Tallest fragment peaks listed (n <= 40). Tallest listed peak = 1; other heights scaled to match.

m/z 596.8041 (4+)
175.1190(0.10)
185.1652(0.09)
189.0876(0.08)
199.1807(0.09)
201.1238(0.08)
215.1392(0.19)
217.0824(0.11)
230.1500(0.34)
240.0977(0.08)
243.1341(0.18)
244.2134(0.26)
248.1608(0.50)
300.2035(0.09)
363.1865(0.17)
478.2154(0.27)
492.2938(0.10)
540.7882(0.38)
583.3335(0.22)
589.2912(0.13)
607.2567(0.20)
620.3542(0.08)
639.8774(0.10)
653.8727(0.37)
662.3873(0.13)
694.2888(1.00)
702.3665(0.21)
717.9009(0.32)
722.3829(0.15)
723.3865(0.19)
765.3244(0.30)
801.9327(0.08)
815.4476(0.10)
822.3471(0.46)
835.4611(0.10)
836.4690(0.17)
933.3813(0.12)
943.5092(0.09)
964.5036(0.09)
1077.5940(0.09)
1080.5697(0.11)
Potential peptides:
#1 TKTEEIIQHLLQQGASEDDTK (99%)
Calculated mass: 2383.1867 Da
Precursor mass error: +0.2 ppm
Intensity explained: 72%
Cleavages seen: 14 of 20
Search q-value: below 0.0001
Taxon: Entamoeba histolytica
Precursor neutral mass: 2383.187 Da
Matched peaks: {"int. SE-CO": 189.0876, "int. EI-CO": 215.1392, "int. SE": 217.0824, "b2": 230.1500, "int. EI": 243.1341, "y2": 248.1608, "y3": 363.1865, "y4": 478.2154, "int. IIQH": 492.2938, "b9^2": 540.7882, "y5": 607.2567, "b11^2": 653.8727, "y6": 694.2888, "b6": 702.3665, "b12^2": 717.9009, "y7": 765.3244, "b14-NH3^2": 801.9327, "b7": 815.4476, "y8": 822.3471, "y9-NH3": 933.3813, "b8": 943.5092, "b9": 1080.5697}

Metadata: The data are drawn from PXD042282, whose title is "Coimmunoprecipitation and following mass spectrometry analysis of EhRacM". Sample source (organism): Entamoeba histolytica HM-1:IMSS. Conditions of this sample: strain: HM-1:IMSS; material: trophozoites; genotype: HA-EhRacM overexpression; treatment: DSP crosslinking; medium: BIS medium; extract: anti-HA co-immunoprecipitation eluate. The digestion used trypsin. Instrument | Orbitrap Fusion Lumos.